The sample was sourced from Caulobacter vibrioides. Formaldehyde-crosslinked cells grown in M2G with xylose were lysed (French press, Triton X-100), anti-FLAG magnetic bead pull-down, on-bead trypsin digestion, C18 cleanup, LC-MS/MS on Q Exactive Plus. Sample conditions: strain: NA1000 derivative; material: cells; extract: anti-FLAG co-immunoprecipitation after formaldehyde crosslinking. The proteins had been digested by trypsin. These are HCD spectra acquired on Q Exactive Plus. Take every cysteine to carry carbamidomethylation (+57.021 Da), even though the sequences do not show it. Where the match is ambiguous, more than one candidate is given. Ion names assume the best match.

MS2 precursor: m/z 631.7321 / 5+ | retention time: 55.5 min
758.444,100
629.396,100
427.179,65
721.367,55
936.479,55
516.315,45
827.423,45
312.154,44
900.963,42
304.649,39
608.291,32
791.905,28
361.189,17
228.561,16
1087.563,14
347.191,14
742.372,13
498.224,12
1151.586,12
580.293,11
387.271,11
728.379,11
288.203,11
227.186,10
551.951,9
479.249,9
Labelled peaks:
758.444,y6
629.396,y5
427.179,int. PVDD
721.367,b6
936.479,b18++
516.315,y4
827.423,b16++
312.154,int. PVD
900.963,b17++
304.649,b5++
608.291,b5
791.905,b15++
361.189,b6++
1087.563,y9
742.372,b14++
580.293,a5
387.271,y3
728.379,b21+++
288.203,y2
551.951,b16+++
479.249,b4
Suggested sequence: RHGQEIPLATEGGHVAFAPVDDVEIEVLR
ID confidence: 99%
PTMs: none | Elemental formula: C139H220N40O44 | Calculated monoisotopic mass: 3153.6207 Da | Precursor mass error: +1.1 ppm | Backbone bonds with an ion: 15 of 28 | Source protein: Glucokinase (glk, B8GXA8) | Organism: Caulobacter vibrioides | Residues whose order the peaks leave open: R1-Q4, P7-H14, P19-V20, D22-V23, L28-R29